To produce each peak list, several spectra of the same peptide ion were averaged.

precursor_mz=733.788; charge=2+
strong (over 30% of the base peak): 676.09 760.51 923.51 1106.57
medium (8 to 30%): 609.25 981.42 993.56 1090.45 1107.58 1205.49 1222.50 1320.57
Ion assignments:
* 609.25 = b5-H3PO4
* 760.51 = y6
* 923.51 = y7
* 981.42 = b8-H3PO4
* 1090.45 = y8
* 1106.57 = y9-H3PO4
* 1107.58 = y9-H3PO4 13C
* 1222.50 = b10-H3PO4
* 1320.57 = b10
Matches:
1) MMNS(+79.97)YDEQQLK 99%
Modifications: phosphorylation on S4 | Residues whose order the peaks leave open: M1-N3, D6-L10

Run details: The sample material stems from Plasmodium falciparum. Peptides were fragmented with CID. The fragment scans are low resolution (about ±0.5 m/z).